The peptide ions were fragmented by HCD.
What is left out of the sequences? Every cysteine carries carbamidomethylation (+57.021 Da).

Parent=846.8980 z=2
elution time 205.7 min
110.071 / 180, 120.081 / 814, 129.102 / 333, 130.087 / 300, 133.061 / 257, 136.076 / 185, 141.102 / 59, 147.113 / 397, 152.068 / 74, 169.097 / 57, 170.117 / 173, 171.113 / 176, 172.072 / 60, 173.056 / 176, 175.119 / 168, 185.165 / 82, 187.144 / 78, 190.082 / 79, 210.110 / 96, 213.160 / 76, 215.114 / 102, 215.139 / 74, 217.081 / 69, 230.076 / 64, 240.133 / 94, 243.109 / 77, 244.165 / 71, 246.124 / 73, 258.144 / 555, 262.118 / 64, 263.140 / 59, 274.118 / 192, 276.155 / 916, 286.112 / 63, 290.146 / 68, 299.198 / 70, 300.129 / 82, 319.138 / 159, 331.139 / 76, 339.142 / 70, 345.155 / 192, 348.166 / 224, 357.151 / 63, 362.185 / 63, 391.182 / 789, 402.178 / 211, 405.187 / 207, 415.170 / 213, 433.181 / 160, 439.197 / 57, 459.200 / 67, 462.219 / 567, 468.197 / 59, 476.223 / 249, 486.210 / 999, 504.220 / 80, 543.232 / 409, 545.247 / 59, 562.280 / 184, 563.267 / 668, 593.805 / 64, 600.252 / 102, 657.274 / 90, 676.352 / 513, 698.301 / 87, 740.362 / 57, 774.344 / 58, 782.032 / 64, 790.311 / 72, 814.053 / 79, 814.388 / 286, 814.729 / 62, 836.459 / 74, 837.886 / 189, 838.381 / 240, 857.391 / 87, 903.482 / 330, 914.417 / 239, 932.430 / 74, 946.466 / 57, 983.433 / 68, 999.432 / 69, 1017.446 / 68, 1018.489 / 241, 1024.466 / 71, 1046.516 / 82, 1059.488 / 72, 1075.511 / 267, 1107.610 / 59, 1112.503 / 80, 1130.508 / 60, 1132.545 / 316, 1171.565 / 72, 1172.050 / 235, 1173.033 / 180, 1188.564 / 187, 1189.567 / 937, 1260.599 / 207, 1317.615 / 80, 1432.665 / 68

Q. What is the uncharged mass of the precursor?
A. With 1.00728 as the proton mass, (m/z − 1.00728) × 2 = 1691.781 Da.

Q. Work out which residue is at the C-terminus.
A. Lysine, symbol K.

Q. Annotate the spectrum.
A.
- 147.11: y1
- 276.16: y2
- 391.18: y3
- 462.22: y4
- 563.27: y5
- 676.35: y6
- 903.48: y9
- 1018.49: y10
- 1075.51: y11
- 1132.55: y12
- 1189.57: y13
- 1260.60: y14
- 1317.62: y15
- 262.12: b3
- 319.14: b4
- 433.18: b6
- 504.22: b7
- 790.31: b11
- 1017.45: b14
- 1130.51: b15
- 129.10: y1-H2O
- 130.09: y1-NH3
- 258.14: y2-H2O
- 545.25: y5-H2O
- 1171.57: y13-H2O
- 415.17: b6-H2O
- 486.21: b7-H2O
- 543.23: b8-H2O
- 600.25: b9-H2O
- 657.27: b10-H2O
- 999.43: b14-H2O
- 1112.50: b15-H2O
- 405.19: a6
- 476.22: a7
- 837.89: precursor-H2O 2+
- 838.38: precursor-NH3 2+
- 171.11: internal GI
- 172.07: internal GGG
- 173.06: internal GD
- 187.14: internal LT-CO
- 215.14: internal LT
- 230.08: internal GGD
- 243.11: internal GGGA
- 120.08: imm F

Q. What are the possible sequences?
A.
1. GGFGGGAGGGDGGILTAN[+0.9840]EK [high]